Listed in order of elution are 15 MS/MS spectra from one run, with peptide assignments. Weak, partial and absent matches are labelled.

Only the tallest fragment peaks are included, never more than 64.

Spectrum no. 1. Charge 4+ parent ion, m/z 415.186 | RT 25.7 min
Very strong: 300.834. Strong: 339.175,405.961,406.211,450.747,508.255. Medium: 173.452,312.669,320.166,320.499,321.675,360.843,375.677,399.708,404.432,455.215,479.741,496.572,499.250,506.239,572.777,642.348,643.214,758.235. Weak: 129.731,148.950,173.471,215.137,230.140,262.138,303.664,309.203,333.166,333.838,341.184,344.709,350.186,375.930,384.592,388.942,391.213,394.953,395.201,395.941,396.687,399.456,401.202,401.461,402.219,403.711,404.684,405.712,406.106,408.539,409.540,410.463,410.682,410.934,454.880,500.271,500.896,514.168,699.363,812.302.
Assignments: no assignments
Putative peptide: no confident match

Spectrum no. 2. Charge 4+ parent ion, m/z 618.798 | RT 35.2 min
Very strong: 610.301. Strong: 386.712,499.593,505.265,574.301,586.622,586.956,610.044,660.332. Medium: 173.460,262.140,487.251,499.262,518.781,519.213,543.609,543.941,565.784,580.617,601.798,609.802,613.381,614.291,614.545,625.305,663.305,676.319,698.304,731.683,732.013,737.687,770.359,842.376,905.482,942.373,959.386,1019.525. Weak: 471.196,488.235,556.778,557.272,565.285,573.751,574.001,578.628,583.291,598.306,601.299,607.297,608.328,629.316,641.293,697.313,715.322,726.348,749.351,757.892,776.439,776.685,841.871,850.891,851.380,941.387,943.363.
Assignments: 586.956 [y15+++ 13C]; 586.622 [y15+++]; 505.265 [y13+++]; 386.712 [y7++]; 842.376 [b14-NH3++]; 262.140 [y2]; 942.373 [b8-NH3]; 614.291 [p-H2O++++]; 614.545 [p-NH3++++]; 737.687 [b19+++]; 543.941 [y14+++ 13C]; 543.609 [y14+++]; 698.304 [b6-NH3]; 663.305 [y17+++]; 959.386 [b8]; 715.322 [b6]; 941.387 [b8-H2O]; 488.235 [y4]; 850.891 [b14++]; 841.871 [b14-H2O++]; 629.316 [y11++]; 471.196 [b8-H2O++]; 697.313 [b6-H2O]
Putative peptide: QVEKN(+0.98)DEDQKIEQDGVKPEDK [60%]; alternatively Q(+0.98)VEKNDEDQKIEQDGVKPEDK [10%]; alternatively something unlisted [30%]
The doubt is over which residue is modified.

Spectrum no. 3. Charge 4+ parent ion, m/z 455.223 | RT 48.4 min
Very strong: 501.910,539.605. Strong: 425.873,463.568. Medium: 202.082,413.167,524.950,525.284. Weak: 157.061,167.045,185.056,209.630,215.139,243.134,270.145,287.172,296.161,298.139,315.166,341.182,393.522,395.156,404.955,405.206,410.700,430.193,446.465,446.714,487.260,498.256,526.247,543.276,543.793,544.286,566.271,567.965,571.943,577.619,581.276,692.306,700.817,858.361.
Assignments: 539.605 [y14+++]; 501.910 [y13+++]; 463.568 [y12+++]; 425.873 [y11+++]; 202.082 [b2]; 413.167 [b4-NH3]; 209.630 [y3++]; 315.166 [b3]; 577.619 [y15+++]; 526.247 [b5-NH3]; 410.700 [y7++]; 185.056 [b2-NH3]; 404.955 [y14++++]; 405.206 [y14++++ 13C]; 700.817 [b13++]; 430.193 [b4]; 543.276 [b5]; 287.172 [a3]; 692.306 [b13-NH3++]; 393.522 [y10+++]; 298.139 [b3-NH3]
Putative peptide: SNIDIPRSN(+0.98)GTEDSRR [90%]
Order not shown by the fragments: R7-N9, G10-D13, S14-R16

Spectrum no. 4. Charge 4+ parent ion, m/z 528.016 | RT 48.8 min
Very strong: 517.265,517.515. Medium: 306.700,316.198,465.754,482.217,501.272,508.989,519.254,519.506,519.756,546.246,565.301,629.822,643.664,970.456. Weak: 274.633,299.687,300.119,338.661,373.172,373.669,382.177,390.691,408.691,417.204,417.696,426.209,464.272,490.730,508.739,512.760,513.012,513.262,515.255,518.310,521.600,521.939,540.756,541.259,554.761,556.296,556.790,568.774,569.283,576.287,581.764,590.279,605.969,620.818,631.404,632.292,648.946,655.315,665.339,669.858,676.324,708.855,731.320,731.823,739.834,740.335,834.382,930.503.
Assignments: 643.664 [y17+++]; 629.822 [y11++]; 465.754 [y8++]; 565.301 [y10++]; 501.272 [y9++]; 482.217 [b8-NH3++]; 316.198 [y5++]; 546.246 [b9-NH3++]; 581.764 [b10-NH3++]; 665.339 [y12++]; 382.177 [b6-NH3++]; 556.790 [y10-NH3++]; 731.823 [b13-NH3++ 13C]; 731.320 [b13-NH3++]; 590.279 [b10++]; 417.696 [b7-NH3++]; 490.730 [b8++]; 620.818 [y11-H2O++]; 708.855 [y13++]; 554.761 [b9++]; 605.969 [y16+++]; 740.335 [b13++ 13C]; 739.834 [b13++]; 338.661 [b5-NH3++]; 426.209 [b7++]; 556.296 [y10-H2O++]; 930.503 [y8]; 390.691 [b6++]; 834.382 [b7-NH3]; 300.119 [PSD internal]; 417.204 [b7-H2O++]; 274.633 [b4-NH3++]
Putative peptide: (+43.01)-HLRDQSAEQAPSDLSQRK [70%]; alternatively something unlisted [30%]

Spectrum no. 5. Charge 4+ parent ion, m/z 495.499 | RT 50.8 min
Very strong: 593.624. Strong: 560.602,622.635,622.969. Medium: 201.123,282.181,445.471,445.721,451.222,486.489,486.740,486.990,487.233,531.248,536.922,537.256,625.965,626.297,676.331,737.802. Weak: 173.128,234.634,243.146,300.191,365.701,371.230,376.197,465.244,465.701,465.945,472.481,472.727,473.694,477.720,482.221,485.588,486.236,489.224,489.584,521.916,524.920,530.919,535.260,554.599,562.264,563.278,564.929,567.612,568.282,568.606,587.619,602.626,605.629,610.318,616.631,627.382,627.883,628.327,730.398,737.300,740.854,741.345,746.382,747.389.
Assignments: 593.624 [y16+++]; 560.602 [y15+++]; 622.969 [y17+++ 13C]; 622.635 [y17+++]; 676.331 [y12++]; 451.222 [y12+++]; 537.256 [y14+++ 13C]; 445.721 [y16++++ 13C]; 536.922 [y14+++]; 201.123 [b2]; 282.181 [b3-H2O]; 445.471 [y16++++]; 563.278 [y10++]; 371.230 [b4]; 747.389 [y7-H2O]; 173.128 [a2]; 628.327 [b6]; 610.318 [b6-H2O]; 740.854 [y13++]; 300.191 [b3]
Putative peptide: LSVAQEPETCRPHSTPAR [90%]
Order not shown by the fragments: P7-E8, T9-R18

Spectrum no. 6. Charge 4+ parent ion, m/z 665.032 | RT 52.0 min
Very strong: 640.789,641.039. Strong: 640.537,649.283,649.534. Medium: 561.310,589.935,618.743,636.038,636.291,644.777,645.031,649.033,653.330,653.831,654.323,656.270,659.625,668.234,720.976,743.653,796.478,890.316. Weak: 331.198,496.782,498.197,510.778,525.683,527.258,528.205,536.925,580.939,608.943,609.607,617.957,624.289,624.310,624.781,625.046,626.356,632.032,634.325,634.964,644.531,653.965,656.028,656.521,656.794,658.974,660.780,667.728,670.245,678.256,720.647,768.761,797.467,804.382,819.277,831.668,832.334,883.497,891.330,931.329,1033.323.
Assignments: 641.039 [p-H3PO4++++ 13C2]; 640.789 [p-H3PO4++++ 13C]; 640.537 [p-H3PO4++++]; 649.283 [p-CH4SO++++ 13C]; 649.534 [p-CH4SO++++ 13C2]; 649.033 [p-CH4SO++++]; 653.831 [b13-NH3++]; 653.330 [b13-H2O++]; 720.976 [b20+++ 13C]; 618.743 [y11-H3PO4++]; 668.234 [y11++ 13C]; 589.935 [b16+++]; 796.478 [b8]; 561.310 [b11++]; 804.382 [b15++]; 667.728 [y11++]; 720.647 [b20+++]; 331.198 [y3]; 819.277 [y14++]; 510.778 [b10++]; 525.683 [y9++]; 498.197 [y4]; 626.356 [b6]; 608.943 [b17+++]; 883.497 [b9]; 670.245 [y6]; 660.780 [p-NH3++++]; 1033.323 [y9-NH3]; 768.761 [y13++]; 931.329 [y16++]
Putative peptide: AVGRLEAVSHTSDM(+15.99)HC(+57.02)GYGDS(+79.97)PSK [90%]
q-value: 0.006 | Order not shown by the fragments: A1-E6, A7-V8, S12-D13, M14-H15, G19-D20, P22-K24

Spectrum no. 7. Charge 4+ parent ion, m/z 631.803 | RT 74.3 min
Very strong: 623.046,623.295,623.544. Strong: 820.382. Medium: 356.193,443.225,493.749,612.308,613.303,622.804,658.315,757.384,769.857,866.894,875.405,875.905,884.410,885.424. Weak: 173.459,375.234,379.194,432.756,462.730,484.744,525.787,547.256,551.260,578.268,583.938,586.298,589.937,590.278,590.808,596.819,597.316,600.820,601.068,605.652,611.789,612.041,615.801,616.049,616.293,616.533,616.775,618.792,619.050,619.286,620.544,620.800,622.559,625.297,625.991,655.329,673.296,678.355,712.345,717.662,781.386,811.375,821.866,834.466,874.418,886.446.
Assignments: 820.382 [y14++]; 769.857 [y13++]; 884.410 [y15++]; 875.905 [y15-NH3++]; 757.384 [b7]; 875.405 [y15-H2O++]; 658.315 [b6]; 443.225 [b8++]; 493.749 [b9++]; 712.345 [y12++]; 547.256 [y14+++]; 525.787 [y9++]; 589.937 [y15+++]; 432.756 [y7++]; 484.744 [b9-H2O++]; 379.194 [b7++]; 551.260 [b10++]; 375.234 [y3]; 673.296 [b12++]; 811.375 [y14-H2O++]
Putative peptide: RIADSS(+27.99)VQTDDEEGEGRYLVTR [20%]; alternatively RIADS(+27.99)SVQTDDEEGEGRYLVTR [15%]; alternatively something unlisted [65%]
The doubt is over which residue is modified.

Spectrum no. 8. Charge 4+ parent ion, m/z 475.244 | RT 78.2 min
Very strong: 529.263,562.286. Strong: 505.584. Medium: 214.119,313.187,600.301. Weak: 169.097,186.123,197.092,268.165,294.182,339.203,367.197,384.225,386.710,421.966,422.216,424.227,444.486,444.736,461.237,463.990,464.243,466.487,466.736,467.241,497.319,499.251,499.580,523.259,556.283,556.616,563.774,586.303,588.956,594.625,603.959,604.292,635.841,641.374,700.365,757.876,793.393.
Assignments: 562.286 [y15+++]; 529.263 [y14+++]; 505.584 [y13+++]; 600.301 [y16+++]; 214.119 [b2]; 313.187 [b3]; 367.197 [b4-NH3]; 386.710 [y7++]; 467.241 [y12+++]; 197.092 [b2-NH3]; 497.319 [y4]; 793.393 [y14++]; 586.303 [y10++]; 757.876 [y13++]; 641.374 [y6]; 424.227 [y11+++]; 635.841 [y11++]; 563.774 [b10++]; 421.966 [y15++++]; 186.123 [a2]; 384.225 [b4]; 499.251 [b5]; 700.365 [y12++]; 422.216 [y15++++ 13C]
Putative peptide: VNVADEVQRN(+0.98)MGSPRPK [85%]; alternatively VNVADEVQ(+0.98)RNMGSPRPK [10%]
The doubt is over which residue is modified.
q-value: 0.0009 | Order not shown by the fragments: Q8-N10, G12-S13, P14-K17

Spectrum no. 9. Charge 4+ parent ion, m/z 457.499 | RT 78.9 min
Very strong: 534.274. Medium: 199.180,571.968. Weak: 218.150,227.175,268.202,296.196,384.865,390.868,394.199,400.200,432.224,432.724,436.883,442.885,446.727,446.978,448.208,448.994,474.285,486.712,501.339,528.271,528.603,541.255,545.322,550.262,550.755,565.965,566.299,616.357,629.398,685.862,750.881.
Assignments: 534.274 [y14+++]; 199.180 [a2]; 571.968 [y15+++]; 227.175 [b2]; 629.398 [y5]; 400.200 [b11+++]; 501.339 [y4]; 550.262 [b10++]; 541.255 [b10-H2O++]; 685.862 [y12++]; 474.285 [y8-NH3++]; 442.885 [b12+++]
Putative peptide: IITEN(-17.03)GDHHVVQLQLK [30%]; alternatively something unlisted [70%]

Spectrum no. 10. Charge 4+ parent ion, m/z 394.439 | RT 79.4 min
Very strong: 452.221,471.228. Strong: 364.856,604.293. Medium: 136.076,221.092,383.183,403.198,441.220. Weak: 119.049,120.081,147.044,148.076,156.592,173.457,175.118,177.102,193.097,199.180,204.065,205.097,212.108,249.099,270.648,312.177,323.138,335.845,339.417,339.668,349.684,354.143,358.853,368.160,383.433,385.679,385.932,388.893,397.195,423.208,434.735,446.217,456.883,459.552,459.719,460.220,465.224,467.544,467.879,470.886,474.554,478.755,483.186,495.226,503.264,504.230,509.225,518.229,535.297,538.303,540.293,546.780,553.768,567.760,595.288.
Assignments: 471.228 [y13+++]; 452.221 [y12+++]; 604.293 [y11++]; 364.856 [y10+++]; 403.198 [y11+++]; 136.076 [Y immonium]; 441.220 [y3]; 221.092 [b2]; 483.186 [b4]; 177.102 [GF-CO internal]; 434.735 [y8++]; 312.177 [y2]; 518.229 [b10++]; 205.097 [GF internal]; 120.081 [F immonium]; 193.097 [a2]; 270.648 [y4++]; 546.780 [y10++]; 509.225 [b10-H2O++]; 503.264 [y9++]; 540.293 [y4]; 595.288 [y11-H2O++]; 212.108 [y3-H2O++]; 354.143 [b6++]; 156.592 [y2++]; 335.845 [y9+++]; 349.684 [y6++]; 368.160 [b3]; 567.760 [b11++]; 339.417 [y12++++]; 339.668 [y12++++ 13C]; 175.118 [y1]; 467.879 [b13+++ 13C]; 423.208 [y3-H2O]; 467.544 [b13+++]
Putative peptide: YGFN(+0.98)SHGLSAVEHR [99%]
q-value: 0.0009 | Order not shown by the fragments: G7-L8, S9-A10

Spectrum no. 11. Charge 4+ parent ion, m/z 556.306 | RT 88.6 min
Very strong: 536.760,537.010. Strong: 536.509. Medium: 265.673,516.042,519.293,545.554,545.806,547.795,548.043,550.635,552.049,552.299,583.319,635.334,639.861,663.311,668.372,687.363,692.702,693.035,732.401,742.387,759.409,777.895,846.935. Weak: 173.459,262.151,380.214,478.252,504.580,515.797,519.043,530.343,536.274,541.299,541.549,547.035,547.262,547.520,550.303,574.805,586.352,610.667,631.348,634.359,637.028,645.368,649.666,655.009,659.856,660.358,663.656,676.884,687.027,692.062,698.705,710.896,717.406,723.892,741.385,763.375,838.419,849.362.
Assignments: 668.372 [b11++]; 693.035 [b17+++ 13C]; 639.861 [b10++]; 552.049 [p-NH3++++]; 583.319 [b9++]; 552.299 [p-NH3++++ 13C]; 692.702 [b17+++]; 732.401 [b12++]; 759.409 [y6]; 846.935 [b14++]; 265.673 [y4++]; 742.387 [y6-NH3]; 655.009 [b16+++]; 838.419 [b14-NH3++]; 530.343 [y4]; 634.359 [y11++]; 645.368 [y5]; 660.358 [b11-NH3++ 13C]; 478.252 [b7++]; 631.348 [b10-NH3++]; 574.805 [b9-NH3++]; 659.856 [b11-NH3++]; 723.892 [b12-NH3++]
Putative peptide: (+43.01)-RDLEIERPILGQNDNRLK [70%]; alternatively something unlisted [30%]

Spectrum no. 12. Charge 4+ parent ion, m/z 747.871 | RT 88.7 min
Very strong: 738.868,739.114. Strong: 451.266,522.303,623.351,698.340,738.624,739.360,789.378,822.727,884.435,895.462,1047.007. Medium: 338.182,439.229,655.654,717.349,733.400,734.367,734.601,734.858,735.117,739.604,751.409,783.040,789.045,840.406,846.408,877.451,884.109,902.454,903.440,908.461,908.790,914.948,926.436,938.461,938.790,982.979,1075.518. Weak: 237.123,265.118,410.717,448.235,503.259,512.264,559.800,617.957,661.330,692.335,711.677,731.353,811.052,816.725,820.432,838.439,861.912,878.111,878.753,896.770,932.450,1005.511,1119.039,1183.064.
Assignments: 698.340 [b18+++]; 623.351 [y5]; 895.462 [y8]; 522.303 [y4]; 1047.007 [b18++]; 822.727 [b22+++]; 789.378 [b21+++ 13C]; 451.266 [y3]; 877.451 [y8-H2O]; 938.790 [b25+++ 13C]; 982.979 [b17++]; 717.349 [b19+++]; 908.790 [y24+++ 13C]; 926.436 [b16++]; 338.182 [y2]; 884.109 [b24+++]; 789.045 [b21+++]; 439.229 [y8-H2O++]; 846.408 [b23+++]; 751.409 [y6]; 938.461 [b25+++]; 908.461 [y24+++]; 655.654 [b17+++]; 1075.518 [b19++]; 838.439 [y7]; 237.123 [a2]; 512.264 [y9++]; 448.235 [y8++]; 503.259 [y9-H2O++]; 265.118 [b2]; 820.432 [y7-H2O]; 1119.039 [b20++]; 1183.064 [b21++]; 410.717 [y7-H2O++]; 617.957 [b16+++]; 861.912 [b15++]; 559.800 [y10-H2O++]; 1005.511 [y9-H2O]
Putative peptide: TYYSPVYRSPNHGTVELQGSQTALYR selected as M+1 [99%]
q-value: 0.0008 | Order not shown by the fragments: T1-Y2, Y3-V15

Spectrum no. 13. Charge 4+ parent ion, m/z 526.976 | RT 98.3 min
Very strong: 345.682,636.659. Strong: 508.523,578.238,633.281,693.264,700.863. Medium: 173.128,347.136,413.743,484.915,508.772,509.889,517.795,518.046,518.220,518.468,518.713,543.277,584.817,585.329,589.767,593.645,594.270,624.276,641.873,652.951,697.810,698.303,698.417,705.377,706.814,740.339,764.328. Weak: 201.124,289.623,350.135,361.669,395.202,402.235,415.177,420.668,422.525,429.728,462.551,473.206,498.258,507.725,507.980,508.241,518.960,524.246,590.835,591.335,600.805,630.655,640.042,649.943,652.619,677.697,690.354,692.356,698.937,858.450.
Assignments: 633.281 [b12++]; 578.238 [y4]; 693.264 [y5]; 509.889 [b14+++]; 624.276 [b12-H2O++]; 697.810 [b13-H2O++]; 347.136 [y5++]; 652.951 [b17+++ 13C]; 589.767 [b11++]; 764.328 [b14++]; 706.814 [b13++]; 652.619 [b17+++]; 350.135 [SFD internal]; 420.668 [y6++]; 415.177 [y3]; 422.525 [b12+++]; 289.623 [y4++]
Putative peptide: ASEHASDIHMVSFDYHQM [70%]; alternatively something unlisted [30%]

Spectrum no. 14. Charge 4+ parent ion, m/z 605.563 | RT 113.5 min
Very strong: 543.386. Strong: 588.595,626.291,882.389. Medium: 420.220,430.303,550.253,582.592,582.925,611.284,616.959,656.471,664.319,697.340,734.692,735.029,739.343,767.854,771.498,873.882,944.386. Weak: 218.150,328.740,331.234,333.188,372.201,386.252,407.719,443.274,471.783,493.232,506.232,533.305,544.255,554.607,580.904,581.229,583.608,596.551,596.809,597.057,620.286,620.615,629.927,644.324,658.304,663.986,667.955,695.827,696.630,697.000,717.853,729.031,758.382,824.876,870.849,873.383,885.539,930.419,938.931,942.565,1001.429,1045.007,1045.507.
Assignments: 543.386 [y5]; 882.389 [b16++]; 626.291 [b17+++]; 588.595 [b16+++]; 656.471 [y6]; 430.303 [y4]; 771.498 [y7]; 873.882 [b16-NH3++]; 664.319 [b18+++ 13C]; 767.854 [b14++]; 550.253 [b15+++]; 739.343 [b13++]; 695.827 [b12++]; 663.986 [b18+++]; 873.383 [b16-H2O++]; 331.234 [y3]; 938.931 [b17++]; 443.274 [y8++]; 930.419 [b17-NH3++]; 885.539 [y8]; 824.876 [b15++]; 493.232 [b13+++]; 218.150 [y2]; 758.382 [b21+++]; 644.324 [b6]; 1045.507 [b19++ 13C]; 372.201 [b7++]; 471.783 [y9++]; 328.740 [y6++]; 386.252 [y7++]; 942.565 [y9]; 1045.007 [b19++]
Putative peptide: SKLDAEVSKW(+15.99)DDSGNDIIVLAK [70%]; alternatively something unlisted [30%]

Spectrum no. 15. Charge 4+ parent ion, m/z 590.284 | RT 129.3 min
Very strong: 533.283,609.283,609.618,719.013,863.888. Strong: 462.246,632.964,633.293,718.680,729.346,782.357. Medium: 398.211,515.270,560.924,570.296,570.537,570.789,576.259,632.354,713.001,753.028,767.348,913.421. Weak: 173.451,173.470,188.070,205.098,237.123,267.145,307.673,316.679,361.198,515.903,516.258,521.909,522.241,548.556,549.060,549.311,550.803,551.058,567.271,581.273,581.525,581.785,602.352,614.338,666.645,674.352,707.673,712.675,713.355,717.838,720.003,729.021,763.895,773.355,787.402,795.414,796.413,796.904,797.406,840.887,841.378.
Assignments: 533.283 [y4]; 609.618 [b16+++ 13C]; 719.013 [b19+++ 13C]; 863.888 [b15++]; 609.283 [b16+++]; 718.680 [b19+++]; 782.357 [b14++]; 633.293 [b17+++ 13C]; 462.246 [y3]; 632.964 [b17+++]; 576.259 [b15+++]; 632.354 [y5]; 913.421 [b16++]; 515.270 [y4-H2O]; 398.211 [y6++]; 666.645 [b18+++]; 205.098 [y1]; 316.679 [y5++]; 361.198 [y2]; 614.338 [y5-H2O]; 522.241 [b14+++ 13C]; 521.909 [b14+++]; 516.258 [y4-NH3]; 713.355 [y12-H2O++]; 795.414 [y6]; 267.145 [y4++]; 307.673 [y5-H2O++]; 717.838 [b13++]; 773.355 [b14-H2O++]
Putative peptide: IADPEHDHTGFLTEYVATRW [90%]
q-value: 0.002 | Order not shown by the fragments: I1-T13

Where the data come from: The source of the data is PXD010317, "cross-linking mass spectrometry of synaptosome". The origin of the sample is Mus musculus. Synaptosomes/microsomes isolated by sucrose-gradient centrifugation, cross-linked with 1 mM DSSO, reduced, alkylated, Lys-C/trypsin digested, SCX fractionated; C18 reversed-phase LC on Orbitrap with CID-MS2-MS3-ETD-MS2 acquisition. Sample conditions: run type: fraction series; strain: C57BL/6; material: hippocampus; extract: synaptosome fraction; treatment: DSSO cross-linking; fraction: SCX fraction 18. Digestion of the proteins employed trypsin. Fragment spectra were generated by CID and measured on LTQ Orbitrap Elite.